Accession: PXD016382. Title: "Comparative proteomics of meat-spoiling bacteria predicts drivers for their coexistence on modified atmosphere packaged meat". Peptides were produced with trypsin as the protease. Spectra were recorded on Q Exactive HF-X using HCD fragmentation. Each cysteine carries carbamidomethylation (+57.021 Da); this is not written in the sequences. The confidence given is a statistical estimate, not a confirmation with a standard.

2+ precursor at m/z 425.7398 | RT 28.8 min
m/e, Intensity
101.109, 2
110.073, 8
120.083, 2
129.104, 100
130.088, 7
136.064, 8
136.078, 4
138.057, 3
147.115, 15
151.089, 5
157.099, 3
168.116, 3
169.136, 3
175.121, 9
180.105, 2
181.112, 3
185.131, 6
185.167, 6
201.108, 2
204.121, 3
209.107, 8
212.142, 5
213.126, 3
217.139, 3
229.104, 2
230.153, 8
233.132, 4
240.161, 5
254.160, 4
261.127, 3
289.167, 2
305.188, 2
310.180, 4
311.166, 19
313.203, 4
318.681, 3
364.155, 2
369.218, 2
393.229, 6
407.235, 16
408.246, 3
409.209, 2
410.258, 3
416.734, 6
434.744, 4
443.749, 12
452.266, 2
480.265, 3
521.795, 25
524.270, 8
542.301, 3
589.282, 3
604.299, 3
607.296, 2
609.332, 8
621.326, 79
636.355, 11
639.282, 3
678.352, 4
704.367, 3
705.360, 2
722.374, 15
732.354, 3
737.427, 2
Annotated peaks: y1 = 175.121, y3 = 393.229, y4 = 524.270, y5 = 621.326, y5^2 = 311.166, y6 = 722.374, b2 = 230.153, y5-NH3 = 604.299, y6-H2O = 704.367, b2-H2O = 212.142, b2-NH3 = 213.126, b3-NH3 = 310.180, a1 = 101.109, parent-H2O^2 = 416.734, Imm-F = 120.083
Rank 1: KTPMFAR, 0.99
PTMs: none
Molecular formula: C38H63N11O9S
Precursor mass error: +14.0 ppm
Explained intensity: 34%
Backbone bonds with an ion: 5 of 6
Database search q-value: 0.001
Order not fixed by the main ion series: F5-A6